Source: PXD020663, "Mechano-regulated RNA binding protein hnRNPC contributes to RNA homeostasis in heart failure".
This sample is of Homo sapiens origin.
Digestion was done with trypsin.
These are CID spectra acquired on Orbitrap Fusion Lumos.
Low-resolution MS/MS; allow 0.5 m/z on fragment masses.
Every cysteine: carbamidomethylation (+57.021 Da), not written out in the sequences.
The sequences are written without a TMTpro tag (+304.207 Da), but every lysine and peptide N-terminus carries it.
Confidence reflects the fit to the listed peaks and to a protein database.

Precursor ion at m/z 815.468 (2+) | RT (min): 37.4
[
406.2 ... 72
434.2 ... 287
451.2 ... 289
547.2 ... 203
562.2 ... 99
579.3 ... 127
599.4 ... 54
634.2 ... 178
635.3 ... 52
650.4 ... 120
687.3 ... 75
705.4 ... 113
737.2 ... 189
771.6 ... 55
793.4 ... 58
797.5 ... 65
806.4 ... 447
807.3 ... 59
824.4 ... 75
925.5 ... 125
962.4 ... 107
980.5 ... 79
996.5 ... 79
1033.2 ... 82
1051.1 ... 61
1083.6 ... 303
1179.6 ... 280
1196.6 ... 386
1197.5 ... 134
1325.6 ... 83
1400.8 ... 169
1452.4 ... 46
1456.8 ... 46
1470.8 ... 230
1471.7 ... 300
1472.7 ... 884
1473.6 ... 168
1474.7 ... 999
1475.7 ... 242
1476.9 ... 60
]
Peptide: ELSATSSAQK (secure, 99%)
Mods: only the fixed ones
Elemental formula: C57[13C]14H122N14[15N]4O24
Calculated mass: 1628.9230 Da
Bonds covered: 9 of 9
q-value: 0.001
Organism: Homo sapiens
Precursor neutral mass: 1628.921 Da
Order not shown by the fragments: none
Assigned peaks: 406.2 -> a1, 434.2 -> b1, 451.2 -> y1, 547.2 -> b2, 562.2 -> y2-NH3, 579.3 -> y2, 634.2 -> b3, 635.3 -> b3+i, 650.4 -> y3, 687.3 -> b4-H2O, 705.4 -> b4, 737.2 -> y4, 824.4 -> y5, 925.5 -> y6, 962.4 -> b7-H2O, 980.5 -> b7, 996.5 -> y7, 1083.6 -> y8, 1179.6 -> b9 or y9-NH3, 1196.6 -> y9, 1197.5 -> y9+i